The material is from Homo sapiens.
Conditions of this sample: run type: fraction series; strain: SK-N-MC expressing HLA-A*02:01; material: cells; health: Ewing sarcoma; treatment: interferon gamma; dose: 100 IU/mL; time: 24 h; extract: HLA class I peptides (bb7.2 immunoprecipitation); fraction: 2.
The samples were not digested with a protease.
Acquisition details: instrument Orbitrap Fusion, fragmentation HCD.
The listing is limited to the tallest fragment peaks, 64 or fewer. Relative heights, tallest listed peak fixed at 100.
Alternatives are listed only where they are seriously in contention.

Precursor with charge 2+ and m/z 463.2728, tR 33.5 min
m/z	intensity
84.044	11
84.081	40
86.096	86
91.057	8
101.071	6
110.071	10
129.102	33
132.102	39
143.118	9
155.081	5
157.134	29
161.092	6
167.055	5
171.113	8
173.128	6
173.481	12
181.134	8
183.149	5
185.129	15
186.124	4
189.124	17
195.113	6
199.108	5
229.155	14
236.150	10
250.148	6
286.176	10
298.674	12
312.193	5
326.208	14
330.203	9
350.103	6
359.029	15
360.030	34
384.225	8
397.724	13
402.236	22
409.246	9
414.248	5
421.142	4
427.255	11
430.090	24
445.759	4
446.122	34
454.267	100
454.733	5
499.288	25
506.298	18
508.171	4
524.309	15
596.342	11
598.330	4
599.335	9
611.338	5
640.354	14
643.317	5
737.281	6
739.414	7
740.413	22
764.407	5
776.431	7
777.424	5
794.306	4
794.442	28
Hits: {"KVSSPPPTI": "secure, 99%"}
Modified residues: none; Formula: C42H72N10O13; Mass error: +3.3 ppm; Backbone bonds with an ion: 5 of 8; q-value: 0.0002; Protein's organism: Homo sapiens; Precursor neutral mass: 924.531 Da
Matched peaks:
  454.267 p-H2O^2
  86.096 immonium L/I
  84.081 immonium K-NH3
  132.102 y1
  794.442 b8
  499.288 b5
  402.236 b4
  506.298 y5-H2O
  524.309 y5
  397.724 b8^2
  298.674 b6^2
  596.342 b6
  427.255 y4
  330.203 y3
  409.246 y4-H2O
  171.113 internal PT-CO
  384.225 b4-H2O
  776.431 b8-H2O
  250.148 b5^2
  195.113 internal PP
  312.193 y3-H2O
  199.108 internal PT
  611.338 y6